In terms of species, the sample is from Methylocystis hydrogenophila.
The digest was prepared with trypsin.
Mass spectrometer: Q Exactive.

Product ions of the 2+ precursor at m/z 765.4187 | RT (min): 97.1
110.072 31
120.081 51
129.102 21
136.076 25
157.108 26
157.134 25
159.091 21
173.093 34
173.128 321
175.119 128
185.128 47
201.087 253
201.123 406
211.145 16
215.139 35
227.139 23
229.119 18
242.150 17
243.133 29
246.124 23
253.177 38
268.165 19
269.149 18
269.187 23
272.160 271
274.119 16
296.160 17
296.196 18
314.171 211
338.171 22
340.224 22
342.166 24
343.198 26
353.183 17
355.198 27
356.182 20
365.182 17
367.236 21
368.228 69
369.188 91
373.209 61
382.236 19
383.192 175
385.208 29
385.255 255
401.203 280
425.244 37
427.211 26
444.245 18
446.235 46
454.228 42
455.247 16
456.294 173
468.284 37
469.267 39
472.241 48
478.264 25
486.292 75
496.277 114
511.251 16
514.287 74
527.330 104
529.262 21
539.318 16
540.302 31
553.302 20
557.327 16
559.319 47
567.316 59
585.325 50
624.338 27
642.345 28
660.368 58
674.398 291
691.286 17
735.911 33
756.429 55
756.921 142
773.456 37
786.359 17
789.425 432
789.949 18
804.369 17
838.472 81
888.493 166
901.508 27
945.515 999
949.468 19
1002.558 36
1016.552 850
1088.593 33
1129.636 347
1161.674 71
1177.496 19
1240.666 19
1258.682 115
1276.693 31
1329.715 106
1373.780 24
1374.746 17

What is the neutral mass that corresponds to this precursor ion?
The expression (m/z − 1.00728) × 2 evaluates to 1528.823 Da.

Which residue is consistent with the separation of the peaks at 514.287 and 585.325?
A difference of 71.038 is observed; it matches alanine (A), residue mass 71.037.

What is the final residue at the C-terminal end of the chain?
R, that is, arginine.

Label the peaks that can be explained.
{"y1": 175.119, "y3": 385.255, "y4": 456.294, "y5": 527.330, "y6": 674.398, "y7": 789.425, "y8": 888.493, "y9": 945.515, "y10": 1016.552, "y11": 1129.636, "y12": 1258.682, "y13": 1329.715, "b2": 201.123, "b3": 272.160, "b4": 401.203, "b5": 514.287, "b6": 585.325, "b7": 642.345, "y1-H2O": 157.108, "y3-NH3": 368.228, "y12-H2O": 1240.666, "b4-H2O": 383.192, "b5-H2O": 496.277, "b6-H2O": 567.316, "b7-H2O": 624.338, "a2": 173.128, "a4": 373.209, "a5": 486.292, "a6": 557.327, "int LA-CO": 157.134, "int AE-CO": 173.093, "int LA": 185.128, "int AE": 201.087, "int PL": 211.145, "int EL-CO": 215.139, "int LAG": 242.150, "int EL": 243.133, "int LAE-H2O": 296.160, "int LAE": 314.171, "int AELA": 385.208, "F immonium": 120.081}

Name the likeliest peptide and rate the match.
{"SLAELAGVDFAAPLR": 0.99}